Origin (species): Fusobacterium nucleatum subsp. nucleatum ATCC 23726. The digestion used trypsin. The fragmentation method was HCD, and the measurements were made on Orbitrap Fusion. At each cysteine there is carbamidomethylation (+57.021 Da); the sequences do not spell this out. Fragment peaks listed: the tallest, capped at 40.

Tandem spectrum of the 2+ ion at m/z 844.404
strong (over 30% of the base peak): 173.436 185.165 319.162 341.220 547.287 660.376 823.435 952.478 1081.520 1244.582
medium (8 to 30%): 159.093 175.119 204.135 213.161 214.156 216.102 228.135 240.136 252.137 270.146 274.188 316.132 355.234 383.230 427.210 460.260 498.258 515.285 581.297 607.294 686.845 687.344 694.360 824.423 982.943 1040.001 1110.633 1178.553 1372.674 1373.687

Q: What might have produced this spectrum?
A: WEKYEEYLSGEVR
Certainty: almost certain, 99%
Other possibilities: none in contention

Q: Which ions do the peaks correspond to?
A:
y10 1244.58
y9 1081.52
y8 952.48
y7 823.44
y6 660.38
y5 547.29
y2 274.19
y11++ isotope 687.34
y11 isotope 1373.69
y1 175.12
y11++ 686.85
y11 1372.67
b4 607.29
b2 316.13
Imm-W 159.09
y4 460.26

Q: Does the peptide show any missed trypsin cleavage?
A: Yes; the enzyme missed 1, after K3.

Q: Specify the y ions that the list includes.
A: y1, y2, y4, y5, y6, y7, y8, y9, y10 and y11.